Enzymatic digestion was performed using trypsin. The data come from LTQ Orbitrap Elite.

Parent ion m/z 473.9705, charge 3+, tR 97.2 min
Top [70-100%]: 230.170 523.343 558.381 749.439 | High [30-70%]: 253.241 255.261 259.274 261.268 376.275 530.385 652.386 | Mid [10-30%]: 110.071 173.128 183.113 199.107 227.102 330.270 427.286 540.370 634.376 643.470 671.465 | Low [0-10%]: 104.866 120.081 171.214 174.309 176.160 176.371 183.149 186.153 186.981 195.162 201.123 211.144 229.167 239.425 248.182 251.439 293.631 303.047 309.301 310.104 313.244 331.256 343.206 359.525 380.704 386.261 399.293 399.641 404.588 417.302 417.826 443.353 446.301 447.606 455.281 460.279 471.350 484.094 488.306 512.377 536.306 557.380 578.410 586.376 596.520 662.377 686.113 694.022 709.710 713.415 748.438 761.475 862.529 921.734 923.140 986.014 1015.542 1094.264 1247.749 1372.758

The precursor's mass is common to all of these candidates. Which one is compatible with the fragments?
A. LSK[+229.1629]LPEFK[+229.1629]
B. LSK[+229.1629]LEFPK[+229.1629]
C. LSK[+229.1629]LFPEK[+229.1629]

A: LSK[+229.1629]LPEFK[+229.1629]. For the b and y ions, the match counts are 8 for A, 6 for B and 6 for C.

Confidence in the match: 99%
Annotated peaks:
749.439 y4
558.381 b3
230.170 tag ion
523.343 y2
652.386 y3
530.385 a3
376.275 y1
199.107 int. PE-CO
540.370 b3-H2O
643.470 a4
634.376 y3-H2O
671.465 b4
227.102 int. PE
173.128 a2
183.113 b2-H2O
443.353 int. K[+229.1629]L-CO
201.123 b2
120.081 immonium F
183.149 int. LP-CO
211.144 int. LP
471.350 int. K[+229.1629]L
862.529 y5